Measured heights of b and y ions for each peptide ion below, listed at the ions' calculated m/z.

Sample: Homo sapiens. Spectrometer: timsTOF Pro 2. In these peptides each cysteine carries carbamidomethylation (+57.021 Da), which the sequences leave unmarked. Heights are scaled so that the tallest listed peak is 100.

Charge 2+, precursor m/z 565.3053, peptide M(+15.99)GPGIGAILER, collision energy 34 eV
1) 359.14, 58 <b4>
2) 417.25, 42 <y3>
3) 472.22, 44 <b5>
4) 529.24, 40 <b6>
5) 530.33, 37 <y4>
6) 601.37, 33 <y5>
7) 658.39, 100 <y6>
8) 771.47, 59 <y7>
9) 828.49, 32 <y8>
10) 925.55, 41 <y9>
11) 982.57, 20 <y10>

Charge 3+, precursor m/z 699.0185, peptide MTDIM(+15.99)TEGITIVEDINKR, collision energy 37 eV
1) 348.12, 79 <b3>
2) 608.24, 100 <b5>
3) 645.37, 41 <y5>
4) 774.41, 52 <y6>
5) 817.92, 57 <y14++>
6) 873.48, 45 <y7>
7) 982.50, 69 <y17++>
8) 1087.61, 26 <y9>
9) 1200.69, 47 <y10>
10) 1386.76, 61 <y12>
11) 1487.81, 42 <y13>

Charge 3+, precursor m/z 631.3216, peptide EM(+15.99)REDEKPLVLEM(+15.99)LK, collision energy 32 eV
1) 479.79, 73 <y8++>
2) 562.23, 19 <b4>
3) 649.36, 55 <y5>
4) 677.26, 67 <b5>
5) 748.43, 66 <y6>
6) 816.88, 70 <b13++>
7) 934.39, 100 <b7>
8) 958.56, 61 <y8>

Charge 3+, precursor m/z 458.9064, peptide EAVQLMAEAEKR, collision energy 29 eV
1) 303.21, 10 <y2>
2) 474.25, 100 <y8++>
3) 503.29, 39 <y4>
4) 538.28, 39 <y9++>
5) 632.34, 13 <y5>
6) 703.37, 24 <y6>
7) 834.41, 33 <y7>
8) 947.50, 17 <y8>

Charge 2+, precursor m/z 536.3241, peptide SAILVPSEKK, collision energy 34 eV
1) 272.16, 20 <b3>
2) 275.21, 18 <y2>
3) 385.24, 28 <b4>
4) 404.25, 22 <y3>
5) 484.31, 6 <b5>
6) 491.28, 21 <y4>
7) 588.34, 100 <y5>
8) 687.40, 48 <y6>
9) 800.49, 29 <y7>
10) 913.57, 21 <y8>

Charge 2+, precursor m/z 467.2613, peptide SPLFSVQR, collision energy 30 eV
1) 298.18, 30 <b3>
2) 402.25, 34 <y3>
3) 445.24, 42 <b4>
4) 489.28, 100 <y4>
5) 636.35, 89 <y5>
6) 749.43, 78 <y6>
7) 759.40, 59 <b7>
8) 846.48, 75 <y7>

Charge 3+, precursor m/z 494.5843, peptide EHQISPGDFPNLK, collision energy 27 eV
1) 260.20, 16 <y2>
2) 267.11, 68 <b2>
3) 395.17, 89 <b3>
4) 444.23, 76 <y8++>
5) 471.29, 100 <y4>
6) 508.25, 39 <b4>
7) 595.28, 87 <b5>
8) 618.36, 82 <y5>
9) 733.39, 60 <y6>
10) 749.36, 69 <b7>
11) 790.41, 69 <y7>
12) 864.38, 17 <b8>
13) 887.46, 61 <y8>
14) 1215.64, 7 <y11>

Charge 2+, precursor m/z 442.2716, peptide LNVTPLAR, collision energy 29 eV
1) 228.13, 74 <b2>
2) 246.16, 50 <y2>
3) 327.20, 49 <b3>
4) 359.24, 66 <y3>
5) 428.25, 44 <b4>
6) 456.29, 100 <y4>
7) 557.34, 91 <y5>
8) 638.39, 51 <b6>
9) 656.41, 92 <y6>
10) 770.45, 51 <y7>

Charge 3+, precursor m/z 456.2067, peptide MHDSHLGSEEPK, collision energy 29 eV
1) 244.17, 95 <y2>
2) 269.11, 30 <b2>
3) 304.62, 61 <b5++>
4) 384.13, 30 <b3>
5) 448.73, 47 <y8++>
6) 471.17, 55 <b4>
7) 492.24, 63 <y9++>
8) 497.71, 48 <b9++>
9) 502.25, 49 <y4>
10) 549.76, 100 <y10++>
11) 562.23, 49 <b10++>
12) 589.28, 90 <y5>
13) 608.22, 24 <b5>
14) 618.29, 46 <y11++>
15) 646.30, 61 <y6>
16) 721.31, 34 <b6>
17) 759.39, 80 <y7>
18) 778.33, 37 <b7>
19) 865.36, 48 <b8>
20) 896.45, 39 <y8>
21) 983.48, 39 <y9>
22) 1098.51, 37 <y10>

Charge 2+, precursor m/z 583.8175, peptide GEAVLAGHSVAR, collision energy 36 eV
1) 246.16, 41 <y2>
2) 258.11, 36 <b3>
3) 357.18, 22 <b4>
4) 432.26, 38 <y4>
5) 470.26, 32 <b5>
6) 569.32, 29 <y5>
7) 626.34, 74 <y6>
8) 697.37, 91 <y7>
9) 735.38, 25 <b8>
10) 810.46, 100 <y8>
11) 909.53, 38 <y9>
12) 921.48, 5 <b10>
13) 980.56, 11 <y10>
14) 992.52, 31 <b11>

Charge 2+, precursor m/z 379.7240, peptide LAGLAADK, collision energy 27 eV
1) 404.21, 72 <y4>
2) 426.27, 82 <b5>
3) 497.31, 66 <b6>
4) 517.30, 79 <y5>
5) 574.32, 26 <y6>
6) 612.34, 47 <b7>
7) 645.36, 100 <y7>

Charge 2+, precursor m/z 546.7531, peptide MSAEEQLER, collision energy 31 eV
1) 417.25, 42 <y3>
2) 545.30, 68 <y4>
3) 548.20, 49 <b5>
4) 674.35, 100 <y5>
5) 803.39, 53 <y6>
6) 874.43, 63 <y7>
7) 961.46, 74 <y8>

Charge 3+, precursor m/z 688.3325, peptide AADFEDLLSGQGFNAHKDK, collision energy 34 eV
1) 258.11, 73 <b3>
2) 527.29, 31 <y4>
3) 534.22, 81 <b5>
4) 551.28, 68 <y10++>
5) 594.79, 31 <y11++>
6) 598.33, 83 <y5>
7) 649.25, 88 <b6>
8) 651.33, 82 <y12++>
9) 707.88, 100 <y13++>
10) 712.37, 53 <y6>
11) 762.33, 44 <b7>
12) 765.39, 74 <y14++>
13) 829.91, 68 <y15++>
14) 859.44, 58 <y7>
15) 903.44, 38 <y16++>
16) 916.46, 64 <y8>
17) 960.96, 82 <y17++>
18) 962.45, 89 <b9>
19) 996.48, 46 <y18++>
20) 1044.52, 64 <y9>
21) 1101.54, 59 <y10>
22) 1188.58, 19 <y11>
23) 1301.66, 44 <y12>
24) 1465.66, 39 <b14>

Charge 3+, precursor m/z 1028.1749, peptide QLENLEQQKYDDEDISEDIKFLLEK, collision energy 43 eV
1) 371.19, 47 <b3>
2) 389.24, 41 <y3>
3) 611.34, 7 <y10++>
4) 649.39, 100 <y5>
5) 667.88, 71 <y11++>
6) 727.36, 46 <b6>
7) 777.49, 50 <y6>
8) 847.43, 38 <y14++>
9) 874.88, 14 <b14++>
10) 890.57, 67 <y7>
11) 986.48, 57 <y16++>
12) 1039.46, 46 <b17++>
13) 1096.98, 83 <b18++>
14) 1178.58, 38 <y19++>
15) 1221.67, 33 <y10>
16) 1356.67, 41 <y22++>
17) 1421.19, 20 <y23++>